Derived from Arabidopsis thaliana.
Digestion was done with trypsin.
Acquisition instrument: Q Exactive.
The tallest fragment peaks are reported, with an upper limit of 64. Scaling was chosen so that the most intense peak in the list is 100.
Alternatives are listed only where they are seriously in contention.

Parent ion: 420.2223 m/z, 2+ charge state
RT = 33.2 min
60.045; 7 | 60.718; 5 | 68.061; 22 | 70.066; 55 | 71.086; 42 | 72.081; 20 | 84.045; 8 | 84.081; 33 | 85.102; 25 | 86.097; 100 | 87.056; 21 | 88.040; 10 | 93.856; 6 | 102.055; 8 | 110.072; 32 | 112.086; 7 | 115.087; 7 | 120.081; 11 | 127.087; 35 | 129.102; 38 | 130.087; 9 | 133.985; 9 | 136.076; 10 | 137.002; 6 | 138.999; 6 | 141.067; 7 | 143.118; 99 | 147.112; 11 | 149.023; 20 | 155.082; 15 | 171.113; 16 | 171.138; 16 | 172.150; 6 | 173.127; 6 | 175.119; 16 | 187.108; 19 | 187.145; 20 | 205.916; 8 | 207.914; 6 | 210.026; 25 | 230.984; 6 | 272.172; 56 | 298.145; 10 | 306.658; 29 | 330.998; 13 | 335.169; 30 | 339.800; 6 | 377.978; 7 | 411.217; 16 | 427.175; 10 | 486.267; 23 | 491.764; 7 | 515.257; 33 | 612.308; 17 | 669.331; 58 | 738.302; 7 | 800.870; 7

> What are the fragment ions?
86.097 = imm L/I, 143.118 = a2, 669.331 = y6, 272.172 = y2, 70.066 = imm P, 127.087 = internal GP-CO, 515.257 = y4, 335.169 = y6^2, 306.658 = y5^2, 87.056 = imm N, 612.308 = y5, 171.113 = b2, 175.119 = y1, 411.217 = precursor-H2O^2, 155.082 = internal GP, 298.145 = y5-NH3^2, 102.055 = imm E, 84.045 = imm E-H2O, 112.086 = imm R-NH3

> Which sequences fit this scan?
GLGPNEPR, high, 98%

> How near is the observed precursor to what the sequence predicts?
m/z calculated: 420.2221. Resulting error: +0.4 ppm.

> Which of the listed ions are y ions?
y1, y2, y4, y5 and y6.

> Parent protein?
Outer membrane OMP85 family protein (C24_LOCUS21258, A0A5S9Y1Z2), residues 398 to 405; the same sequence is also encoded elsewhere (other genes: 2).